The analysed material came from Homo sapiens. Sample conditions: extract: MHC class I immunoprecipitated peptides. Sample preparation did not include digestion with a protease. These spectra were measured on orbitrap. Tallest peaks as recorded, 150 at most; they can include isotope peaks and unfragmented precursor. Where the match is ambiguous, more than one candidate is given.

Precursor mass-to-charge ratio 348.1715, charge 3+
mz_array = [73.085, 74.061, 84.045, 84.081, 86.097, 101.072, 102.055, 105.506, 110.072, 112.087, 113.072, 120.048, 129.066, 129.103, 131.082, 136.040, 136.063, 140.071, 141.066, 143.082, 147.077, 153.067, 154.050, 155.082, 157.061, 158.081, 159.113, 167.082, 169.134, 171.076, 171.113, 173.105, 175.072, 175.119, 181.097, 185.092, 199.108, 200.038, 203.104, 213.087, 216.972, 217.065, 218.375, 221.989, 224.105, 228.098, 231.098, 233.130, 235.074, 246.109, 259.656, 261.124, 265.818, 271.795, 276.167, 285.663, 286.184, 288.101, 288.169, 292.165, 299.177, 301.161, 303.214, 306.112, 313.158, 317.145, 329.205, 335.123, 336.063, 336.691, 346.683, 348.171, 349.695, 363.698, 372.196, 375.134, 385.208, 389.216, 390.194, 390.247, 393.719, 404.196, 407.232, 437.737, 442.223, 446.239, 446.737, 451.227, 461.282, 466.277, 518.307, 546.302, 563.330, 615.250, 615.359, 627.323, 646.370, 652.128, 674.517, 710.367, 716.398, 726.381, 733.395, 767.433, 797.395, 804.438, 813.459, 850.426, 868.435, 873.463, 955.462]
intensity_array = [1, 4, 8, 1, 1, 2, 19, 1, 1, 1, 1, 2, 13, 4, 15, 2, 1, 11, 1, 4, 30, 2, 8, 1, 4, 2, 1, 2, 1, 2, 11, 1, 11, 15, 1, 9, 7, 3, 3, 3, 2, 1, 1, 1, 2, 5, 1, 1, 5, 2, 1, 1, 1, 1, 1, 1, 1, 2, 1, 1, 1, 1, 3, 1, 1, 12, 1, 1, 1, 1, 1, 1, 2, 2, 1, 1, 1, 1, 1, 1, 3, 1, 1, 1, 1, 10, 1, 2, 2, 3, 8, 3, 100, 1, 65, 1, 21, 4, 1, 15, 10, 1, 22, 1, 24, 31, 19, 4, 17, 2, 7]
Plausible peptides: {"SSASM(ox)PYKR": "very high, 99%"}
Modified residues: oxidation on M5
Precursor error: +1.3 ppm
Intensity explained: 50%
Bonds covered: 8 of 8
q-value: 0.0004
Protein: E3 ubiquitin-protein ligase UBR5 (UBR5, O95071)
Peak assignments: 175.12 [y1] | 303.21 [y2] | 466.28 [y3] | 563.33 [y4] | 710.37 [y5] | 797.40 [y6] | 868.44 [y7] | 955.46 [y8] | 175.07 [b2] | 246.11 [b3] | 286.18 [y2-17] | 546.30 [y4-17] | 646.37 [y5-64] | 733.40 [y6-64] | 390.19 [y6-18^2+] | 804.44 [y7-64] | 850.43 [y7-18] | 157.06 [b2-18] | 228.10 [b3-18] | 147.08 [a2] | 348.17 [prec^3+] | 288.10 [ASM(ox)-18 internal] | 306.11 [ASM(ox) internal] | 389.22 [PYK internal] | 84.08 [immonium K-17] | 112.09 [immonium R-17]
Probably co-isolated: ETPTPGASKR/3 at m/z 348.52, with 231.10 [b2] | 390.25 [y3] | 461.28 [y4] | 518.31 [y5] | 615.36 [y6] | 813.46 [y8]